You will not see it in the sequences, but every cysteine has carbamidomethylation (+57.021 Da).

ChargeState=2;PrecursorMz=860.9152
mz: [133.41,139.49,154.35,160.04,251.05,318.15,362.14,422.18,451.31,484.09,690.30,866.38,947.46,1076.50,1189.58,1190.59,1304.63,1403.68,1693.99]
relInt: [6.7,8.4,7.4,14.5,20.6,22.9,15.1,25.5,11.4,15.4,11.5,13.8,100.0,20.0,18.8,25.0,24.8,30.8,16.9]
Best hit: AVM[Oxidation]VDLEPTVCDSIR
Probability correct: 0.90
Other candidates: nothing close
Modified residues: oxidation on M3 | Elemental formula: C71H121N19O26S2 | Precursor error: -0.8 ppm | Explained intensity: 63% | Cleavages seen: 5 of 14 | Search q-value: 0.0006 | Order not shown by the fragments: A1-M3, P8-R15
Peak assignments:
mz,ion
947.46,y8
1403.68,y12
1190.59,y10 M+1
1304.63,y11
318.15,b3
1076.50,y9
1189.58,y10
362.14,internal M[Oxidation]VD

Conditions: Sample conditions: organism: bacterioplankton community (unclassified bacteria); material: seawater, 0.2-3 µm filter fraction (free-living bacteria); setting: coastal North Sea, 1 m depth, spring phytoplankton bloom; time: sampling day 7; time of day: 9 pm (late); fraction: gel slice 20. Enzyme used for proteolysis: trypsin. MS/MS on Q Exactive, fragmentation by HCD.